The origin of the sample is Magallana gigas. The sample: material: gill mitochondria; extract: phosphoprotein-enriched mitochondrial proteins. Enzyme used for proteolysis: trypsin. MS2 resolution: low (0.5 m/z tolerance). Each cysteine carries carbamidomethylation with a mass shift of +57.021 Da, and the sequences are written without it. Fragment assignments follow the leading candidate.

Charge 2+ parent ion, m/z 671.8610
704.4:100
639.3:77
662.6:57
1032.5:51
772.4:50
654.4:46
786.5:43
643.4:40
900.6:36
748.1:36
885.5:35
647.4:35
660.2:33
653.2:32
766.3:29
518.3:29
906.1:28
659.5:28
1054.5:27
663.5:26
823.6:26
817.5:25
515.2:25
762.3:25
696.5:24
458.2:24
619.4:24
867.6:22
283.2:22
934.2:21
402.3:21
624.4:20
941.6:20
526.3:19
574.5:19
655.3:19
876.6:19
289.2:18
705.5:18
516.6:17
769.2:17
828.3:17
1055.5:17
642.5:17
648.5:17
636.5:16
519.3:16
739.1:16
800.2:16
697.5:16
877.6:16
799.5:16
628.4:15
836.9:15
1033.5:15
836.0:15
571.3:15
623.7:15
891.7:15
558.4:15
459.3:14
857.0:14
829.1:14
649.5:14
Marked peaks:
662.6	p-18^2
1032.5	y8
772.4	y6
643.4	y5
885.5	y7
1054.5	b8
515.2	y4
458.2	b3
402.3	y3
289.2	y2
828.3	b6
1055.5	b8 iso1
1033.5	y8 iso1
571.3	b4
Candidate: YFFLEQLLNR [0.99]
Molecular formula: C65H95N15O16
Theoretical neutral mass: 1341.7081 Da
Precursor mass error: -0.5 ppm
Bond coverage: 7 of 9
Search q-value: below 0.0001
Neutral mass: 1341.707 Da
Residues the ladder does not order: Y1-F2, N9-R10